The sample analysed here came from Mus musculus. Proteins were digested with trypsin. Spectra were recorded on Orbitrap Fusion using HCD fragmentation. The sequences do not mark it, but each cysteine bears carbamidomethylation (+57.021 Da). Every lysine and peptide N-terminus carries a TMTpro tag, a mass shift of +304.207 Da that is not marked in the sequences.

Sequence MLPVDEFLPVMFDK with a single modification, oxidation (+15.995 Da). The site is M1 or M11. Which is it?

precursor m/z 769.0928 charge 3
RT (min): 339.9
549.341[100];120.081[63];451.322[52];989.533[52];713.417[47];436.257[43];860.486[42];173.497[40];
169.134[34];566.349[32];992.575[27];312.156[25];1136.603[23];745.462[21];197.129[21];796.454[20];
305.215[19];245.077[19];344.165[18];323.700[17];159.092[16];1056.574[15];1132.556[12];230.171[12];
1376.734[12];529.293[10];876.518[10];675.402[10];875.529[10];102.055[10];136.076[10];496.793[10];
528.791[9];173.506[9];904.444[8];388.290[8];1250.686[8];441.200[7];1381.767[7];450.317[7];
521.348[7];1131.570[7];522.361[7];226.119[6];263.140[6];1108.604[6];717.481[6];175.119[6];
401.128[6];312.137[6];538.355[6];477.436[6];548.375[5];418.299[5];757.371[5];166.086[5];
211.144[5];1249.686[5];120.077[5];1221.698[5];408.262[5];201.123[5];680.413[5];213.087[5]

The modified site is M11, giving MLPVDEFLPVM(+15.99)FDK. The site that agrees with b1 at 436.257, b2 at 549.341 and b6 at 989.533 is M11 and not M1.

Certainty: 0.90
Peak annotations:
y1 +K	451.322
y2 +D	566.349
y3 +F	713.417
y6 +PVM(+15.99)	1056.574
y6²⁺	528.791
b1 +M	436.257
b2 +L	549.341
b4 +PV	745.462
b5 +D	860.486
b6 +E	989.533
b7 +F	1136.603
b8 +L	1249.686
y4-CH4SO	796.454
y6-CH4SO	992.575
y6-CH4SO²⁺	496.793
y9-CH4SO	1381.767
a1	408.262
a2	521.348
a7	1108.604
a8	1221.698
int. PV-CO	169.134
int. PV	197.129
int. LP	211.144
int. DE	245.077
int. PVD	312.156
int. PVM(+15.99)	344.165
int. PVDE	441.200
imm E	102.055
imm F	120.081
whole tag	305.215
y6²⁺ isotope	529.293
b8 isotope	1250.686